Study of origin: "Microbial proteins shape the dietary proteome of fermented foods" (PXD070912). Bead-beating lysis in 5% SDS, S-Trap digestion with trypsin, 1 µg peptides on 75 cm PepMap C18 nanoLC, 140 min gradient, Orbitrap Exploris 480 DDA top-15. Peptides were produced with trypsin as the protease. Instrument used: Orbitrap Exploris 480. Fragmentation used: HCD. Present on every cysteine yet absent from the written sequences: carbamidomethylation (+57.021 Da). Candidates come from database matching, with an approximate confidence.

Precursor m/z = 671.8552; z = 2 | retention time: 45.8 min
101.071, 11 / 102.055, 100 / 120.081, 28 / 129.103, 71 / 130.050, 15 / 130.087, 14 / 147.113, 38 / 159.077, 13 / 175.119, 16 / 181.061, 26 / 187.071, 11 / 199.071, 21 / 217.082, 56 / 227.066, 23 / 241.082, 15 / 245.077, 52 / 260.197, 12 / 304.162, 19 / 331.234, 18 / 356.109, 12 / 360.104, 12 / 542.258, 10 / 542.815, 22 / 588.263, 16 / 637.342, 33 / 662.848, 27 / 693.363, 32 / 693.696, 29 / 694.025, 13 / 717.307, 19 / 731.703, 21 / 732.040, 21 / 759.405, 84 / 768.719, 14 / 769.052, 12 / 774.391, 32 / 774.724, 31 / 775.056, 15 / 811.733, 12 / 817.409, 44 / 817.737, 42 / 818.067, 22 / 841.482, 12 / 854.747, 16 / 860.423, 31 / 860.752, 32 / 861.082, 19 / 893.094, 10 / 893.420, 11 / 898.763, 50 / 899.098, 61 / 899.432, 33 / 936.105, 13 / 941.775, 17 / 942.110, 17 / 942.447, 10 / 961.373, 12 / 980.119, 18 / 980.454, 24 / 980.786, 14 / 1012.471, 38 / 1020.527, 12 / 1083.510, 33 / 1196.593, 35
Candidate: EESRPGAVADALK - likely, 80%
Neutral mass: 1341.696 Da
Annotated peaks:
a1	102.055
y1-H2O	129.103
y1-NH3	130.087
y1	147.113
b2-H2O	241.082
y2	260.197
y3	331.234
b11(2+)	542.258
y11(2+)	542.815
prec-H2O(2+)	662.848
y9	841.482
b10	1012.471
b11	1083.510
b12	1196.593